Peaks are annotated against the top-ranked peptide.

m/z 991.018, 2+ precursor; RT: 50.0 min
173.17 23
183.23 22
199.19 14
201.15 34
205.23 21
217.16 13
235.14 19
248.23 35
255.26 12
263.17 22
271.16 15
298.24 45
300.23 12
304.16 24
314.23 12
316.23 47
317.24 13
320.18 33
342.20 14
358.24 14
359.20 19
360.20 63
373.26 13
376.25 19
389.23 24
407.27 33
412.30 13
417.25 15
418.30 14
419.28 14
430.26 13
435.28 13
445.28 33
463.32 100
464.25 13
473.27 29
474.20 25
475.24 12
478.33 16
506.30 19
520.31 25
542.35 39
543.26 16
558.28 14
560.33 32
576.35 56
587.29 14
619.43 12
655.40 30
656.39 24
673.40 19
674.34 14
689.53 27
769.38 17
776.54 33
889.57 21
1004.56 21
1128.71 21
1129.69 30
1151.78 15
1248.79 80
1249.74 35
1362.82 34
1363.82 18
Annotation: a(2) at 173.17 | b(2)-H2O at 183.23 | b(2) at 201.15 | y(2) at 248.23 | b(3)-H2O at 298.24 | b(3) at 316.23 | y(3)-H2O at 358.24 | y(3) at 376.25 | a(4) at 435.28 | b(4)-H2O at 445.28 | y(4) or b(4) at 463.32 | b(5) at 520.31 | y(5) at 576.35 | b(6) at 619.43 | y(6) at 689.53 | y(7) at 776.54 | y(8) at 889.57 | y(9) at 1004.56 | y(10) at 1151.78 | y(11) at 1248.79 | y(11) isotope at 1249.74 | y(12) at 1362.82 | y(12) isotope at 1363.82
Top hit: LSDFGVNPFDLSIISQTK
Probability correct: 99%
Not ruled out: -
Mods: none | Monoisotopic mass: 1980.0204 Da | Share of listed intensity explained: 48% | Measured neutral mass: 1980.021 Da | Order not shown by the fragments: L1-S2, F4-G5, I14-S15, T17-K18

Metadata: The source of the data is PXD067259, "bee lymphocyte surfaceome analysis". Organism of origin: Apis mellifera. The sample: material: hemocytes; extract: cell-surface tryptic shaving peptides. The digesting enzyme was trypsin. Instrument: Orbitrap Exploris 240 (fragmentation by HCD). Expect fragment mass errors of up to 0.5 m/z.